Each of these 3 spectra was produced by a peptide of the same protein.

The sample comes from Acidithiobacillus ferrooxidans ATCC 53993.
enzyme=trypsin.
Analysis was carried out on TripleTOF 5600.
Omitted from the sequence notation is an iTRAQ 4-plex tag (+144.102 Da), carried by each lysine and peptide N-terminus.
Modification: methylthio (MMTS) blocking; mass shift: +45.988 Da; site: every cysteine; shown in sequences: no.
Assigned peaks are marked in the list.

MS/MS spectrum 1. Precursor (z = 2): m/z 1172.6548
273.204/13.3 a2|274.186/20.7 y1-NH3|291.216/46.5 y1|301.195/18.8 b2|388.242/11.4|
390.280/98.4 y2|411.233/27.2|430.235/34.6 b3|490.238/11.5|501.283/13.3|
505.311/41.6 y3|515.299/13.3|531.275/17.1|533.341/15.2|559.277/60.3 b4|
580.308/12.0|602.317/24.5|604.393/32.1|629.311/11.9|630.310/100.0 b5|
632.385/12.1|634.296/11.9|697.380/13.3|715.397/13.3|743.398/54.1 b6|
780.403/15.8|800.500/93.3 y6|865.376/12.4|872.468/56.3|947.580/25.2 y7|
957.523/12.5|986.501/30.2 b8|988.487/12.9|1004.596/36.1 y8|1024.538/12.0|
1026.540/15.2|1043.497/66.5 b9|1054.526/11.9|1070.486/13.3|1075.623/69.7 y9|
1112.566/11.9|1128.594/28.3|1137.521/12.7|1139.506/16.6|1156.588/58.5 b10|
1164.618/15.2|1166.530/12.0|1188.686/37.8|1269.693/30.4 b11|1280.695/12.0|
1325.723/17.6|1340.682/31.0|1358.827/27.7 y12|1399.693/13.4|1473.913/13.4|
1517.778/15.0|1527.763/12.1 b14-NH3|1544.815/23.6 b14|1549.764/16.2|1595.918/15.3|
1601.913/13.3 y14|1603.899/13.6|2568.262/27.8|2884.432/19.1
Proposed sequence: GVEEALENGIIAGFPVVDVK
Probability: 99%
Other candidates: n/a

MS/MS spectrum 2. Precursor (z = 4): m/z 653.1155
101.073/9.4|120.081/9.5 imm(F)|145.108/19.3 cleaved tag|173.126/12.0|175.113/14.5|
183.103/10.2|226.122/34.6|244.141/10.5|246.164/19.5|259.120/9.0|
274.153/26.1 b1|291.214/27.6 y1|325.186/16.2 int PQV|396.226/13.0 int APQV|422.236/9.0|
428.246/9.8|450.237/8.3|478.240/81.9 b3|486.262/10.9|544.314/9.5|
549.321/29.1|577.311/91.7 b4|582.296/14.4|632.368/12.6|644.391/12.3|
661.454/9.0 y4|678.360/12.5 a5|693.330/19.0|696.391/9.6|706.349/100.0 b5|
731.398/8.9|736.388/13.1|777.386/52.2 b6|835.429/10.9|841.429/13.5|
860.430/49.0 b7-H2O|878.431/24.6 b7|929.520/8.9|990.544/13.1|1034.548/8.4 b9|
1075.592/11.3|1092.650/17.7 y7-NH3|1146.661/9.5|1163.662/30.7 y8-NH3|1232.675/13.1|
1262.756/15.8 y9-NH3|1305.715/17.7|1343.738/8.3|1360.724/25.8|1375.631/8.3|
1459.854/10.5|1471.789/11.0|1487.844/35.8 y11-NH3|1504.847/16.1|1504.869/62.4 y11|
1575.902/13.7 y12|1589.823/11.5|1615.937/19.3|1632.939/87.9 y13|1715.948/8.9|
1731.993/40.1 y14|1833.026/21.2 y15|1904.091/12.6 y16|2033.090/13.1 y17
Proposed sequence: EFGVEATVGAPQVAYRETIRK
Probability: 99%
Other candidates: n/a

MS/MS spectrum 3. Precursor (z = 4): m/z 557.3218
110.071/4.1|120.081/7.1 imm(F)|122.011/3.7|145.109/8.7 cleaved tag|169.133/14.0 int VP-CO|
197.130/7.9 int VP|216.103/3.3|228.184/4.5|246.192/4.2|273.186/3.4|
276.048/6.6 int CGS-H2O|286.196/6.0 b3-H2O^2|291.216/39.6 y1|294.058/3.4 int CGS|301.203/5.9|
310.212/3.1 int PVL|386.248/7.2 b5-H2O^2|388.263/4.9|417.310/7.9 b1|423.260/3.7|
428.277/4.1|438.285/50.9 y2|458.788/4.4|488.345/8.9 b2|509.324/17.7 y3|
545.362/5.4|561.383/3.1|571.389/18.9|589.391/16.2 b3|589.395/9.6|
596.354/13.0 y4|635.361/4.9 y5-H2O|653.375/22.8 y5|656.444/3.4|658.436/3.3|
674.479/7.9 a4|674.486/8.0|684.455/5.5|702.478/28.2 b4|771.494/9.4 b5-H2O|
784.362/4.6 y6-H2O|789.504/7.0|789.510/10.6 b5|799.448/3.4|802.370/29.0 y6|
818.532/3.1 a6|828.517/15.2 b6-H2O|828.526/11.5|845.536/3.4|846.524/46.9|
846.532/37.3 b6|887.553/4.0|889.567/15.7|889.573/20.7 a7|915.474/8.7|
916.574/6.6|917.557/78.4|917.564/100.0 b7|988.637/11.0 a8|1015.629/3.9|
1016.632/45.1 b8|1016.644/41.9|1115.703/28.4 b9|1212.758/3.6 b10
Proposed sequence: KATISGAVVPVLCGSAFK
Probability: 99%
Other candidates: n/a

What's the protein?
Elongation factor G (fusA, B5ELX6).

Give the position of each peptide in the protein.
KATISGAVVPVLCGSAFK (254-271), EFGVEATVGAPQVAYRETIRK (475-495), GVEEALENGIIAGFPVVDVK (551-570).

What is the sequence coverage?
59 out of 699 residues (8%).